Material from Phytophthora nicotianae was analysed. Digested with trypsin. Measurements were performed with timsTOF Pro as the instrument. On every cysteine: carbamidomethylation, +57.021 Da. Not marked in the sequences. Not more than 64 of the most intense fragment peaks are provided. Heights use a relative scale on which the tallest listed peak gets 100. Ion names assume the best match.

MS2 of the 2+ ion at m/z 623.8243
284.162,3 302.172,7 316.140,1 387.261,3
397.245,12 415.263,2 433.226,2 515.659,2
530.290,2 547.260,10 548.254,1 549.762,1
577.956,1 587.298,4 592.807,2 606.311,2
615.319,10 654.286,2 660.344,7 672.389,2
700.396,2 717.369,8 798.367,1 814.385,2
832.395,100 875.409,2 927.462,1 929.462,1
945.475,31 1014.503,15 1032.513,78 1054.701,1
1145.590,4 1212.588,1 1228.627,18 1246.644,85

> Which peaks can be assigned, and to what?
547.26 -> y5, 660.34 -> y6, 717.37 -> y7, 832.40 -> y8, 945.48 -> y9, 1032.51 -> y10, 1145.59 -> y11, 302.17 -> b3, 415.26 -> b4, 530.29 -> b5, 587.30 -> b6, 700.40 -> b7, 814.39 -> y8-H2O, 927.46 -> y9-H2O, 1014.50 -> y10-H2O, 284.16 -> b3-H2O, 397.25 -> b4-H2O, 387.26 -> a4, 615.32 -> parent-NH3^2, 1246.64 -> parent

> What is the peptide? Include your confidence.
TLSIN[Deamidated]GINNSGR
Confidence: 0.99

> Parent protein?
Tyrosinase copper-binding domain-containing protein (L914_12258, W2GGF7), residues 166 to 177 (shared; other genes: 1).